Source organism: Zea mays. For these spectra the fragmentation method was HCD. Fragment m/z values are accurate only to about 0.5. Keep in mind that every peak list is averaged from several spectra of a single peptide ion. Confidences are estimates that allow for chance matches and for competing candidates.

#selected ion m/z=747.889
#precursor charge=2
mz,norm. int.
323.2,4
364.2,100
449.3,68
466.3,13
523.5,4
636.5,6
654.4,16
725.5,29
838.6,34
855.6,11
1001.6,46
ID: QHDIYLAADHAIK
ID confidence: 90%
Modifications: none
Calculated mass: 1493.7627 Da
Share of listed intensity explained: 74%
Bonds covered: 4 of 12
Peak identities: 364.2: b3-NH3 | 1001.6: y9 | 838.6: y8 | 725.5: y7 | 654.4: y6 | 466.3: a4 | 636.5: y6-H2O